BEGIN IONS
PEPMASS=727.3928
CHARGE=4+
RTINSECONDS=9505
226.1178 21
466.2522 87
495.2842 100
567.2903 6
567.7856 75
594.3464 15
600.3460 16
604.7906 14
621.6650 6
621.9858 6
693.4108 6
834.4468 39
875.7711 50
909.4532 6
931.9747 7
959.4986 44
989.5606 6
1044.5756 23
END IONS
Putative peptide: [Gln->pyro-Glu]-QAGPVKGNVPLPFHLTYDPAQVKPGHR
Confidence in the match: 0.60
Annotation:
466.25: y4+
594.35: y5+
693.41: y6+
989.56: y9+
495.28: y9++
931.97: y16++
621.67: y16+++
834.45: b9+
1044.58: b11+
959.50: b18++
226.12: internal-AGP

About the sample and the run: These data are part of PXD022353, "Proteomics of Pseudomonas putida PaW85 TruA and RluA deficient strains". Source species: Pseudomonas putida KT2440. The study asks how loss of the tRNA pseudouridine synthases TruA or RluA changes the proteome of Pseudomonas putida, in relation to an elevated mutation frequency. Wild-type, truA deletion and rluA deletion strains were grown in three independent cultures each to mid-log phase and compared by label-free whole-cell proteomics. Sample conditions: strain: PaW85 (KT2440 isogenic); material: whole cells; genotype: truA deletion; medium: M9 glucose + casamino acids; time: mid-log phase. Digested with trypsin. The mass spectrometer used for acquisition was LTQ Orbitrap XL.